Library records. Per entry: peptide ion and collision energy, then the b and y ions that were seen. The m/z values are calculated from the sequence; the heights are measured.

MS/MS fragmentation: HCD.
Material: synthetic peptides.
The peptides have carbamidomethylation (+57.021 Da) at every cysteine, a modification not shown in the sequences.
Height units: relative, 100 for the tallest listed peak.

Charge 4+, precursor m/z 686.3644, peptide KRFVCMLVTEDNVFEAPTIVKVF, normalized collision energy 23
166.086  24% <y1>; 265.155  4% <y2>; 393.250  14% <y3>; 402.255  62% <y7^2>; 437.773  10% <y8^2>; 468.251  4% <b7^2>; 492.318  9% <y4>; 498.579  2% <b12^3>
517.786  8% <b8^2>; 531.602  10% <b13^3>; 568.309  3% <b9^2>; 575.829  3% <y10^2>; 580.625  8% <b14^3>; 605.402  5% <y5>; 623.639  9% <b15^3>; 632.831  3% <b10^2>
647.318  3% <b16^3>; 690.344  8% <b11^2>; 706.450  6% <y6>; 747.366  60% <b12^2>; 796.900  100% <b13^2>; 803.503  56% <y7>; 859.790  5% <b22^3>; 870.434  21% <b14^2>
874.540  11% <y8>; 934.955  36% <b15^2>; 970.474  31% <b16^2>; 1003.582  9% <y9>; 1034.564  2% <b8>; 1069.524  3% <b18^2>; 1126.066  4% <b19^2>; 1150.651  5% <y10>
1175.600  5% <b20^2>

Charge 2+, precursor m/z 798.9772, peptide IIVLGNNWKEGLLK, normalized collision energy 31
147.113  15% <y1>; 227.175  100% <b2>; 260.197  12% <y2>; 326.244  49% <b3>; 373.281  1% <y3>; 430.302  9% <y4>; 439.328  3% <b4>; 551.306  2% <y9^2>
559.345  11% <y5>; 579.817  16% <y10^2>; 636.359  28% <y11^2>; 685.893  41% <y12^2>; 687.440  11% <y6>; 742.435  10% <y13^2>; 873.519  8% <y7>; 987.562  9% <y8>
1101.605  11% <y9>; 1158.627  55% <y10>; 1167.652  2% <b10>; 1224.674  5% <b11>; 1271.711  31% <y11>; 1337.758  4% <b12>; 1370.779  27% <y12>; 1450.842  2% <b13>

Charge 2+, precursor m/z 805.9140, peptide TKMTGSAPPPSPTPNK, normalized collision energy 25
230.150  12% <b2>; 358.208  14% <y3>; 361.190  10% <b3>; 462.238  5% <b4>; 556.309  9% <y5>; 606.292  5% <b6>; 677.329  61% <b7>; 774.381  4% <b8>
837.446  4% <y8>; 934.499  100% <y9>; 1005.536  15% <y10>; 1055.519  4% <b11>; 1092.568  6% <y11>; 1149.590  14% <y12>; 1250.638  14% <y13>; 1253.620  13% <b13>
1381.678  15% <y14>

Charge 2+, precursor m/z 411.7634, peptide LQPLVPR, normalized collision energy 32
175.119  23% <y1>; 242.150  11% <b2>; 272.172  15% <y2>; 291.192  14% <y5^2>; 371.240  11% <y3>; 484.324  13% <y4>; 581.377  100% <y5>

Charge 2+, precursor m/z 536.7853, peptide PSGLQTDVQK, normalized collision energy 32
147.113  54% <y1>; 185.092  49% <b2>; 242.114  22% <b3>; 275.171  21% <y2>; 355.198  14% <b4>; 374.240  18% <y3>; 483.256  15% <b5>; 489.267  17% <y4>
584.304  7% <b6>; 590.314  27% <y5>; 699.331  30% <b7>; 718.373  40% <y6>; 798.399  16% <b8>; 831.457  12% <y7>; 888.479  62% <y8>; 926.458  26% <b9>
975.511  100% <y9>

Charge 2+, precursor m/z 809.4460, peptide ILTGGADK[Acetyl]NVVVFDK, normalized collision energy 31
147.113  22% <y1>; 227.175  74% <b2>; 262.140  44% <y2>; 328.223  13% <b3>; 385.245  2% <b4>; 409.208  100% <y3>; 495.785  2% <y8^2>; 508.277  85% <y4>
513.303  1% <b6>; 553.298  5% <y9^2>; 588.817  4% <y10^2>; 607.345  58% <y5>; 617.327  6% <y11^2>; 645.838  6% <y12^2>; 696.362  13% <y13^2>; 706.413  21% <y6>
752.904  2% <y14^2>; 798.436  3% <b8>; 820.456  41% <y7>; 912.479  4% <b9>; 990.562  34% <y8>; 1011.547  7% <b10>; 1105.589  42% <y9>; 1110.615  3% <b11>
1176.626  17% <y10>; 1233.647  30% <y11>; 1290.669  54% <y12>; 1391.717  66% <y13>; 1504.801  4% <y14>

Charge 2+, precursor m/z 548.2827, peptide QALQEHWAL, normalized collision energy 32
132.102  100% <y1>; 200.103  79% <b2>; 203.139  50% <y2>; 313.187  71% <b3>; 354.177  6% <b6^2>; 389.218  29% <y3>; 447.217  6% <b7^2>; 448.735  6% <y7^2>
482.735  21% <b8^2>; 526.277  68% <y4>; 570.288  12% <b5>; 655.320  44% <y5>; 707.347  41% <b6>; 783.378  59% <y6>; 893.426  6% <b7>; 896.462  71% <y7>
964.464  9% <b8>; 967.500  29% <y8>

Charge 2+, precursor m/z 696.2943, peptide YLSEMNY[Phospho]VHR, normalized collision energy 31
175.119  16% <y1>; 277.155  29% <b2>; 312.178  11% <y2>; 364.187  7% <b3>; 411.246  10% <y3>; 450.183  12% <y6^2>; 514.705  5% <y7^2>; 558.221  28% <y8^2>
614.763  11% <y9^2>; 654.276  12% <y4>; 768.319  34% <y5>; 899.359  44% <y6>; 1028.402  13% <y7>; 1115.434  100% <y8>; 1228.518  4% <y9>

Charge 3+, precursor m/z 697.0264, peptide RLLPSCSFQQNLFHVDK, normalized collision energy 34
147.113  20% <y1>; 240.668  7% <b4^2>; 262.140  29% <y2>; 270.192  13% <b2>; 284.184  9% <b5^2>; 361.208  24% <y3>; 379.713  2% <y6^2>; 383.277  100% <b3>
480.329  2% <b4>; 498.267  49% <y4>; 567.361  35% <b5>; 609.308  5% <b10^2>; 645.336  34% <y5>; 666.330  5% <b11^2>; 722.872  3% <b12^2>; 727.392  29% <b6>
758.420  18% <y6>; 796.406  39% <b13^2>; 814.424  71% <b7>; 864.936  5% <b14^2>; 872.462  27% <y7>; 961.492  36% <b8>; 1000.521  16% <y8>; 1089.551  21% <b9>
1128.580  9% <y9>; 1217.609  3% <b10>; 1275.648  3% <y10>; 1331.652  4% <b11>; 1362.680  3% <y11>; 1444.737  3% <b12>; 1591.805  5% <b13>

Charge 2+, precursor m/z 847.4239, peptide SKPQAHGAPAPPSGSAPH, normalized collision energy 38
156.077  62% <y1>; 216.134  6% <b2>; 253.130  100% <y2>; 324.167  7% <y3>; 411.199  3% <y4>; 437.730  1% <b9^2>; 441.246  1% <b4>; 468.220  6% <y5>
473.249  3% <b10^2>; 512.283  2% <b5>; 521.775  2% <b11^2>; 555.252  5% <y6>; 591.786  2% <y13^2>; 649.342  9% <b6>; 652.305  11% <y7>; 706.363  3% <b7>
739.860  5% <y16^2>; 749.358  61% <y8>; 777.400  14% <b8>; 820.395  3% <y9>; 874.453  2% <b9>; 917.448  17% <y10>; 945.490  14% <b10>; 988.485  3% <y11>
1042.543  1% <b11>; 1045.506  7% <y12>; 1182.565  5% <y13>; 1253.602  2% <y14>; 1370.681  1% <b15>; 1441.718  4% <b16>

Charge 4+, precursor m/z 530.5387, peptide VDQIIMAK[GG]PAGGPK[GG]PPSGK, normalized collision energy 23
147.113  4% <y1>; 215.103  20% <b2>; 243.140  17% <y5^2>; 343.161  22% <b3>; 369.537  6% <y11^3>; 412.735  18% <y7^2>; 441.246  8% <y8^2>; 450.249  9% <y12^3>
456.245  37% <b4>; 469.756  4% <y9^2>; 473.928  16% <y13^3>; 485.272  59% <y5>; 505.275  4% <y10^2>; 507.276  8% <b8^2>; 517.608  26% <y14^3>; 553.801  100% <y11^2>
555.303  19% <y15^3>; 569.329  28% <b5>; 635.684  17% <y17^3>; 674.026  22% <y18^3>; 674.870  29% <y12^2>; 700.370  12% <b6>; 710.389  46% <y13^2>; 771.407  7% <b7>
775.909  62% <y14^2>; 832.451  25% <y15^2>; 888.993  11% <y16^2>; 1106.595  14% <y11>

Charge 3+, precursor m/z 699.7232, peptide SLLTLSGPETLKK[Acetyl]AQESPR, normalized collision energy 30
175.119  1% <y1>; 201.123  42% <b2>; 272.172  4% <y2>; 314.207  11% <b3>; 359.204  8% <y3>; 415.255  11% <b4>; 488.246  4% <y4>; 493.275  1% <y8^2>
528.339  1% <b5>; 549.817  2% <y9^2>; 600.341  4% <y10^2>; 615.371  1% <b6>; 616.305  6% <y5>; 687.342  13% <y6>; 713.388  20% <y12^2>; 741.899  44% <y13^2>
785.415  100% <y14^2>; 841.957  50% <y15^2>; 857.448  16% <y7>; 892.481  77% <y16^2>; 949.023  37% <y17^2>; 985.543  11% <y8>; 1098.627  5% <y9>; 1199.674  5% <y10>
1425.770  2% <y12>; 1569.823  1% <y14>